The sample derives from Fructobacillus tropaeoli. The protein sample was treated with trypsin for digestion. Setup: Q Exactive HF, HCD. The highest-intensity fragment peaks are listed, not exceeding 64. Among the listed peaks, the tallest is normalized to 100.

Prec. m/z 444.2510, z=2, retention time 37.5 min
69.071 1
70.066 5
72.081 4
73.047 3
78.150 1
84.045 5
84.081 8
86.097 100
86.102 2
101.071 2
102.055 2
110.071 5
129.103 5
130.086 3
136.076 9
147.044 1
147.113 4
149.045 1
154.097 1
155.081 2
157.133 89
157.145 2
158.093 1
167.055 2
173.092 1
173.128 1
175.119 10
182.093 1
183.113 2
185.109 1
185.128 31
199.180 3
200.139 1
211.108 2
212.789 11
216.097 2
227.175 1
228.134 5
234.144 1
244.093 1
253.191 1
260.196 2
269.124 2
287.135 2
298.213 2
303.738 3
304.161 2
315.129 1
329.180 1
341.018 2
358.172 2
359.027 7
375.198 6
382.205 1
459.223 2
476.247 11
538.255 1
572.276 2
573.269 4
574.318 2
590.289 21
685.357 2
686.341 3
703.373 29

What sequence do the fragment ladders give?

The neutral mass is 886.487 Da for the 2+ precursor at m/z 444.2510.

From a start of water plus a proton (19.018), the y ions read from the C-terminal end:
y1 175.119: +156.101 = R
y2 304.161: +129.042 = E
y3 375.198: +71.037 = A
y4 476.247: +101.049 = T
y5 590.289: +114.042 = N
y6 703.373: +113.084 = L/I
Gap between the last y ion and the whole peptide (MH+): 184.12 = a gap that fits A + L/I (order open)

Reading from the N-terminal end, the b series starts at a proton (1.007):
b2 185.128: +184.121 = a gap that fits A + L/I (order open)
b3 298.213: +113.085 = L/I

Reading, N- to C-terminus: [gap 184.121]LNTAER (unresolved stretches are given as masses). Any L could be I.

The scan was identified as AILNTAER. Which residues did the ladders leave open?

AI weighs 184.121, for the gap of 184.121.
The whole peptide comes to 886.487 Da, against 886.487 measured.

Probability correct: 0.99
Fragment annotation: E-H2O immonium 84.045, L/I immonium 86.097, E immonium 102.055, int. TA-H2O 155.081, a2 157.133, y1-NH3 158.093, int. TA 173.092, y1 175.119, b2 185.128, int. IL-CO 199.180, int. LN-CO 200.139, int. NT 216.097, int. IL 227.175, int. LN 228.134, y2-NH3 287.135, b3 298.213, y2 304.161, int. LNT 329.180, y3-NH3 358.172, y3 375.198, y4-NH3 459.223, y4 476.247, y5-H2O 572.276, y5 590.289, y6-H2O 685.357, y6-NH3 686.341, y6 703.373